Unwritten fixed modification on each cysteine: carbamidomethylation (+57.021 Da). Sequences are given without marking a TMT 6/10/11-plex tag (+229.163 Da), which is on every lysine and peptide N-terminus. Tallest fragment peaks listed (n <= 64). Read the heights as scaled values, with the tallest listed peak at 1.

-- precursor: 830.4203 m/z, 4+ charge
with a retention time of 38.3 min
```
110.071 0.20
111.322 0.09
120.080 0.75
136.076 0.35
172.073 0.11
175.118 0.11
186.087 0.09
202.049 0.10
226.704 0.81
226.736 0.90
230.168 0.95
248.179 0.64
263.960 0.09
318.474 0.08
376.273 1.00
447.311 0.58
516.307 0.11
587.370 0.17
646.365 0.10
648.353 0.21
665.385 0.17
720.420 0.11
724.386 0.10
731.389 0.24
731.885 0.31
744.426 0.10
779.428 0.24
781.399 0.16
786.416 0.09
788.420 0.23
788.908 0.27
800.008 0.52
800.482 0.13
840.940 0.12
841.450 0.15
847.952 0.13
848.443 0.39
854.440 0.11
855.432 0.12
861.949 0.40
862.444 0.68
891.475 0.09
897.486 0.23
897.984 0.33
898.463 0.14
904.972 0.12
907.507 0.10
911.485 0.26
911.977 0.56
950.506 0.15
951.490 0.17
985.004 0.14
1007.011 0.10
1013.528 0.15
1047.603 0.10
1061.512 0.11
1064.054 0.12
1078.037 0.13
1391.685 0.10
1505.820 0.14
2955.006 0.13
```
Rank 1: TGPYGQIFRPDNFVFGQSGAGNNW[+31.9898]AK (40%); or something else (60%)
Labelled peaks:
  376.273 y1
  447.311 y2
  665.385 y3
  779.428 y4
  950.506 y6
  648.353 b4
  731.389 b11++
  788.420 b12++
  861.949 b13++
  911.485 b14++
  985.004 b15++
  1013.528 b16++
  1061.512 y8-NH3
  186.087 int(GAG)
  120.080 Imm-F
  136.076 Imm-Y
  230.168 tag ion
  731.885 b11++ isotope
  788.908 b12++ isotope
  862.444 b13++ isotope
  911.977 b14++ isotope

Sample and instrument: The sample was taken from Arabidopsis thaliana. Sample conditions: material: whole seedlings. Peptides were generated by digestion with trypsin. Instrument = Q Exactive; fragmentation = HCD.